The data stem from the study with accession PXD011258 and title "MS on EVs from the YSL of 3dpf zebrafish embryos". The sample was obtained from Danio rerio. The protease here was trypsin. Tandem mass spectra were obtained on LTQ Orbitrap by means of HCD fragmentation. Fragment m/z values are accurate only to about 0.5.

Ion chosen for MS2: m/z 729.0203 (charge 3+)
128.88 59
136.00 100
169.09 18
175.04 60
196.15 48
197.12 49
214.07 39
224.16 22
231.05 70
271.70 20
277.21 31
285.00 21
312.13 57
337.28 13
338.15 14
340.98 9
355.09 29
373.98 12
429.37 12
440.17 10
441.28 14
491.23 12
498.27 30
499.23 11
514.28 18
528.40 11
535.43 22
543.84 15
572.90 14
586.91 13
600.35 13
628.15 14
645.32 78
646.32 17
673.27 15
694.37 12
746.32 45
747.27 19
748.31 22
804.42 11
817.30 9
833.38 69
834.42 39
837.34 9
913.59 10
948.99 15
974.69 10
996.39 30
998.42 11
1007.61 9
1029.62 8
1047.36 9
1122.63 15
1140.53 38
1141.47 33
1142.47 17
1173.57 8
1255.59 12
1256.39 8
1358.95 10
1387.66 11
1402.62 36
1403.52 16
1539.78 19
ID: QLLYKHFDGSYSTFGEHR
Estimated confidence: 0.99
Modified residues: none
Chemical formula: C100H141N27O29
Monoisotopic mass: 2184.0389 Da
Precursor error: +0.1 ppm
Share of listed intensity explained: 51%
From protein: Alpha-2-macroglobulin (A2M, Q7SIH1)
Protein's organism: Bos taurus
What each peak is: imm Y (136.00); y5 (645.32); y7 (833.38); y1 (175.04); y2 (312.13); y6 (746.32); a2 (214.07); y10 (1140.53); y12 (1402.62); y10+i (1141.47); y4 (498.27); y8 (996.39); b3 (355.09); b2-H2O (224.16); y6+i (747.27); y13 (1539.78); y12+i (1403.52); b3-NH3 (338.15); y3 (441.28); b3-H2O (337.28); y11 (1255.59); y4+i (499.23)